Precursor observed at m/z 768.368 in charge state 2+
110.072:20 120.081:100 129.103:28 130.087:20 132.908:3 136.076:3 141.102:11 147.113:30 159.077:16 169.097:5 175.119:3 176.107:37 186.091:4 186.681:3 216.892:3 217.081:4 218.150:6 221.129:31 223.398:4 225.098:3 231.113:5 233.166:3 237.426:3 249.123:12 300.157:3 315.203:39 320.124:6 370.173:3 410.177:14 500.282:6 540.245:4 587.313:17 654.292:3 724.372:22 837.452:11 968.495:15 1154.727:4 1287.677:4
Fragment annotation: y1 +K (147.113), y2 +A (218.150), y3 +P (315.203), y5 +GQ (500.282), y6 +S (587.313), y7 +H (724.372), y8 +I (837.452), y9 +M (968.495), b2 +FT (249.123), y1-H2O (129.103), y1-NH3 (130.087), b2-H2O (231.113), a2 (221.129), internal-PA-CO (141.102), internal-PA (169.097), internal-TD (217.081), internal-HS (225.098), internal-DGF (320.124), internal-SGQP (370.173), internal-HSGQ (410.177), imm H (110.072), imm F (120.081)
Peptide candidates: {"FTDGFMIHSGQPAK": "confident, 99%"}
PTMs: none
Share of listed intensity explained: 80%
Backbone bonds with an ion: 9 of 13
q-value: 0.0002
Stretches of unproven order: F1-T2, D3-F5, G10-Q11

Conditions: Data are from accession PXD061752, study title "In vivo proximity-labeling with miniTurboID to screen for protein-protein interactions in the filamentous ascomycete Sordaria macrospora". The sample under study is from Sordaria macrospora. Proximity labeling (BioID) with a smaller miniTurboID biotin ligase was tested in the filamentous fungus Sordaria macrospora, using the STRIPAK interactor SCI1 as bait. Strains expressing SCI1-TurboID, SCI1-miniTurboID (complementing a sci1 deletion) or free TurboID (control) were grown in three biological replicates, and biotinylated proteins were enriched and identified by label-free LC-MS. Conditions of this sample: material: mycelium, biotin affinity-enriched proteins; medium: Biomalt maize medium. Protease for the digest: trypsin. Acquisition was done on Q Exactive HF. Note that fragments of known charge are reported as if singly charged.